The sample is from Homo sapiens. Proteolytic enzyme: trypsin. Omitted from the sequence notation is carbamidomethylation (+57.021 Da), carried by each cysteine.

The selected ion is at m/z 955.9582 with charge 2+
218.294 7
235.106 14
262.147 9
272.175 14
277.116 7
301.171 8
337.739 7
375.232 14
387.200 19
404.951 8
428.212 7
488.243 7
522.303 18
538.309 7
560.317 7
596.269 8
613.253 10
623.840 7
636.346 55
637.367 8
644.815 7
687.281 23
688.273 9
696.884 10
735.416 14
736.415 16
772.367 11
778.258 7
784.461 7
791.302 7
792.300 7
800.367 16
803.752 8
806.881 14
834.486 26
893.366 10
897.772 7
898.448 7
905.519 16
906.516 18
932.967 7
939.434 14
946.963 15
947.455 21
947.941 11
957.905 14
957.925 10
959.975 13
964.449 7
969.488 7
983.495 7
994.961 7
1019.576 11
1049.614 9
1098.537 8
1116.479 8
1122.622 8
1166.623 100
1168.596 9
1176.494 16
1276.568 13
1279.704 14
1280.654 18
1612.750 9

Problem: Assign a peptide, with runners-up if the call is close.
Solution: WLSDECTNAVVNFLSR (99%)

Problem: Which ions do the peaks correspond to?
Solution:
- y5+, 636.346
- y7+, 834.486
- parent-NH3++, 947.455
- b3+, 387.200
- y11+, 1280.654
- y8+ isotope, 906.516
- y4+, 522.303
- y8+, 905.519
- b10+, 1176.494
- parent-H2O++, 946.963
- y6+, 735.416
- a2+, 272.175
- y3+, 375.232
- y9+, 1019.576
- b5-H2O+, 613.253
- y2+, 262.147
- b6+ isotope, 792.300
- b6+, 791.302

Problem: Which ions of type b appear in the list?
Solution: b3, b6 and b10.

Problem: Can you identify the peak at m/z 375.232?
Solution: Ion y3+ is the peak at m/z 375.232: the last 3 residues (LSR), charge 1+.